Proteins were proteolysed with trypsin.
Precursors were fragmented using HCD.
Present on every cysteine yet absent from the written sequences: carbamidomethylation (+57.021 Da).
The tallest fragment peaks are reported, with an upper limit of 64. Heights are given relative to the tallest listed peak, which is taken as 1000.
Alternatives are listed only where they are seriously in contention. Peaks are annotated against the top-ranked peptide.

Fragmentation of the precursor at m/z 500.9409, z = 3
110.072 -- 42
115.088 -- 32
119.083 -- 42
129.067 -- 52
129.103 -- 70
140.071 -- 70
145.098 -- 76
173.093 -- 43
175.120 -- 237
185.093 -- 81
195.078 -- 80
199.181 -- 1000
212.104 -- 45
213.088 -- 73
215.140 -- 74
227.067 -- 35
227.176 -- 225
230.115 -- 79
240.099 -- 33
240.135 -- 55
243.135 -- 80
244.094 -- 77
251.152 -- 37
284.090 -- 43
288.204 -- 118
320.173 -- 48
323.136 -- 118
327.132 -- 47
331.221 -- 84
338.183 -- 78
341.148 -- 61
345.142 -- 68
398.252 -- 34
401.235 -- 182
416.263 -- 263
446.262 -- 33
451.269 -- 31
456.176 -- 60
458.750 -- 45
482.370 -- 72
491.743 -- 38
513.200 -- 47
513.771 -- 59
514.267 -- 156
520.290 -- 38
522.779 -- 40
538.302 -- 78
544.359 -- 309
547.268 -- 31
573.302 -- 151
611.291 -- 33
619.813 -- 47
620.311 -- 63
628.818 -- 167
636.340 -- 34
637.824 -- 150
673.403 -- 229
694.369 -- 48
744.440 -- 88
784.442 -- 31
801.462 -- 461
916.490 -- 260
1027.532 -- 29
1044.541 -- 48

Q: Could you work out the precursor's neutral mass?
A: 1499.801 Da, which is the difference m/z − 1.00728 multiplied by 3.

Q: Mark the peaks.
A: 129.067 = internal GA, 175.120 = y1, 199.181 = a2, 212.104 = internal TQ-H2O, 215.140 = internal LE-CO, 227.176 = b2, 230.115 = internal TQ, 243.135 = internal LE, 244.094 = internal QD, 288.204 = y2, 327.132 = internal TQD-H2O, 345.142 = internal TQD, 398.252 = y3-H2O, 401.235 = y7(2+), 416.263 = y3, 458.750 = y8(2+), 513.771 = y9-H2O(2+), 514.267 = y9-NH3(2+), 522.779 = y9(2+), 544.359 = y4, 573.302 = y10(2+), 628.818 = y11-H2O(2+), 637.824 = y11(2+), 673.403 = y5, 694.369 = y12(2+), 744.440 = y6, 784.442 = y7-NH3, 801.462 = y7, 916.490 = y8, 1027.532 = y9-NH3, 1044.541 = y9

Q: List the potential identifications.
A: LLETQDGAEKQLR [99%]